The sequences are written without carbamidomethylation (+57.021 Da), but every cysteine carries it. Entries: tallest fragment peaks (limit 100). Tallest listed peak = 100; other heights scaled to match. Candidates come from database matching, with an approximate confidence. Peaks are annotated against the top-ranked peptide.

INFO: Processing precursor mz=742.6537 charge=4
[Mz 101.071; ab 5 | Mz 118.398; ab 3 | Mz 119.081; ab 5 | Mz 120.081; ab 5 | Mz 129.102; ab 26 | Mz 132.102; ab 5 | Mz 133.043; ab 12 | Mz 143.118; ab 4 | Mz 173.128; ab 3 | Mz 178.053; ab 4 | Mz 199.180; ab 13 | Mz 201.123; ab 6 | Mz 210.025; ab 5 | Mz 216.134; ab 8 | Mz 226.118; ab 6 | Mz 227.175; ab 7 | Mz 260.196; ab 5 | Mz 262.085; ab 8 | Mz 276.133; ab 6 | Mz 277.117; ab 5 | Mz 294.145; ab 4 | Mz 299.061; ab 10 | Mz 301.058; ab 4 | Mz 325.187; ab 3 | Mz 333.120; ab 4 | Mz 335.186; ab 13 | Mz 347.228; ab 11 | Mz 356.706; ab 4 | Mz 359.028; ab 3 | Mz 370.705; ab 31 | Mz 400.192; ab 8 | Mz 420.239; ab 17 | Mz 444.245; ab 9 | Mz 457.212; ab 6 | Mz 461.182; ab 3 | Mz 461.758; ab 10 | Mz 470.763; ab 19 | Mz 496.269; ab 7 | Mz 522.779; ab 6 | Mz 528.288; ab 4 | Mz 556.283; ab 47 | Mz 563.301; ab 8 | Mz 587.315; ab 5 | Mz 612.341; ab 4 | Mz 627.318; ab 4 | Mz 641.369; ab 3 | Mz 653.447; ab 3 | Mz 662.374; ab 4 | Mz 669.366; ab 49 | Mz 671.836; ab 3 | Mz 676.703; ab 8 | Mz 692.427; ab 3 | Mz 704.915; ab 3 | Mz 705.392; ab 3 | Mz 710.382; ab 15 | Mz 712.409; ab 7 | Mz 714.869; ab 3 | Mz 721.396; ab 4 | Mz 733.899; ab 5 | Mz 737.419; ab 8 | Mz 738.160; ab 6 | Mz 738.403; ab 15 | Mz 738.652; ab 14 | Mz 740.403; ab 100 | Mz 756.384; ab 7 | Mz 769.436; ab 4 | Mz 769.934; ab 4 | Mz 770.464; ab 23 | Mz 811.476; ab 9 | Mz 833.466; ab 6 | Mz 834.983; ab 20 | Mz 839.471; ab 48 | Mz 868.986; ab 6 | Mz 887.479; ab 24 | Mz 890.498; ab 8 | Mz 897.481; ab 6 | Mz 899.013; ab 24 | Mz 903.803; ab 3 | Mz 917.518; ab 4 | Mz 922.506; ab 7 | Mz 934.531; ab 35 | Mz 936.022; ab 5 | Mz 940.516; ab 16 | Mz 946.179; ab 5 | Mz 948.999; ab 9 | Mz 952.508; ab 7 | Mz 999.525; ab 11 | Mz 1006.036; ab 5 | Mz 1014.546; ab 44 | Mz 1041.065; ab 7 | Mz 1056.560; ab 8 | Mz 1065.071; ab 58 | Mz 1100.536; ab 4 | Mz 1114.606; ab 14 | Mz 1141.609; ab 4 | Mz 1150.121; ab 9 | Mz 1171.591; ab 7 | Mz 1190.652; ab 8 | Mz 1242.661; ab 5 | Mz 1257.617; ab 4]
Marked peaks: y1 +L 132.102; y2 +K 260.196; y3 +S 347.228; y5 +SE 563.301; y6 +V 662.374; y8 +PQ 887.479; y8²⁺ 444.245; y14²⁺ 770.464; y15²⁺ +E 834.983; y16²⁺ +Q 899.013; y17²⁺ +A 934.531; y18²⁺ +C 1014.546; y18³⁺ 676.703; y19²⁺ +T 1065.071; y19³⁺ 710.382; y20²⁺ +V 1114.606; y21²⁺ +A 1150.121; b3 +RQD 400.192; b4 +G 457.212; b5 +V 556.283; b6 +L 669.366; b6²⁺ 335.186; b7 +A 740.403; b7²⁺ 370.705; b8 +V 839.471; b8²⁺ 420.239; b9 +T 940.516; b9²⁺ 470.763; b11 +CA 1171.591; b19²⁺ 1041.065; b26³⁺ 946.179; y16-NH3²⁺ 890.498; y18-NH3²⁺ 1006.036; y19-NH3²⁺ 1056.560; y21-NH3²⁺ 1141.609; b9-H2O 922.506; b9-H2O²⁺ 461.758; a5 528.288; a6 641.369; a7 712.409; a8 811.476; p-H2O⁴⁺ 738.160; p-NH3⁴⁺ 738.403; VT-CO internal 173.128; VT internal 201.123; SK internal 216.134; PQ internal 226.118; TC internal 262.085; PQV internal 325.187; TCA internal 333.120; TCAQ internal 461.182; Imm-Q 101.071; Imm-C(cam) 133.043; p-NH3⁴⁺ M+1 738.652
Call: RQDGVLAVTCAQEGVIRVKPQVSESKL - 99%
PTMs: only the fixed ones | Formula: C126H219N39O41S | Calculated mass: 2966.5971 Da | Matched intensity: 76% | Backbone bonds with an ion: 17 of 26 | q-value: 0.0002 | Residues the ladder does not order: R1-D3, G14-K19, P20-Q21, S23-E24

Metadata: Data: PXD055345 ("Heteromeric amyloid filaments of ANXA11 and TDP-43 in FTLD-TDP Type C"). The origin of the sample is Homo sapiens. Sample conditions: material: prefrontal cortex, sarkosyl-insoluble filament extract; clinical group: FTLD-TDP type C; extract: sarkosyl-insoluble, chymotrypsin digest; fraction: 1. The sample was digested using chymotrypsin. Mass spectrometer: Q Exactive Plus. Fragmentation method: HCD.